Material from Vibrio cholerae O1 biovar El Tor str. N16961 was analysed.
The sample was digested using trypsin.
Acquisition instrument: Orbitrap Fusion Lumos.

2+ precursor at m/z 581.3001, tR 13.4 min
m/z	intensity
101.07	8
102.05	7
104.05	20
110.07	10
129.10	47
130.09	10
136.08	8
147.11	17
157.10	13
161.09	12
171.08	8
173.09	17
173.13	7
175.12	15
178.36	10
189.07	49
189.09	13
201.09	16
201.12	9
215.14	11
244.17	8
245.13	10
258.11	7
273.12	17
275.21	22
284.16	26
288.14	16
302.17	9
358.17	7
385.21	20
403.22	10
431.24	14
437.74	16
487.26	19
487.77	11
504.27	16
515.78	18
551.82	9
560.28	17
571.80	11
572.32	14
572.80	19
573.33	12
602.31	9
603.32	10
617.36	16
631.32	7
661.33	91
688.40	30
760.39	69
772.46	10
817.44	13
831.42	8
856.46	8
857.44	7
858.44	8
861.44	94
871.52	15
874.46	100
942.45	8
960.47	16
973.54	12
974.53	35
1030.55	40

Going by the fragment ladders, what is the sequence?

At charge 2+, a precursor m/z of 581.3001 gives a neutral mass of 1160.586 Da.

y ladder, read from the C-terminal end, beginning with water plus a proton (19.018):
y1 147.11: +128.09 = K
y2 275.21: +128.10 = K
y4 504.27: +229.06 = a gap (could be D + N, in either order)
y5 617.36: +113.09 = L/I
y6 688.40: +71.04 = A
y7 817.44: +129.04 = E
y8 874.46: +57.02 = G
y9 973.54: +99.08 = V
y10 1030.55: +57.01 = G
From: last y ion; to: whole peptide (MH+); difference: 131.04 = M

With a proton (1.007) as the starting point, the b ladder from the N-terminus reads:
b2 189.07: +188.06 = a gap (could be G + M, or S + T, in either order)
b3 288.14: +99.07 = V

Together the steps give MGVGEAL[gap 229.06]KK, with each open stretch written as its mass. L stands for leucine or isoleucine, which have the same mass.

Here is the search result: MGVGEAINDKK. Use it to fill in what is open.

ND accounts for the 229.06 gap (calc. 229.070).
The peptide's calculated mass is 1160.586 Da.

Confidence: 99%
What each peak is: imm E (102.05), imm M (104.05), y1-H2O (129.10), y1-NH3 (130.09), y1 (147.11), b2 (189.07), int. GEA (258.11), y2 (275.21), b3 (288.14), y8(2+) (437.74), y9(2+) (487.26), y4 (504.27), y10(2+) (515.78), y5 (617.36), y6 (688.40), y7 (817.44), y8-H2O (856.46), y8-NH3 (857.44), y8 (874.46), y9 (973.54), y10 (1030.55)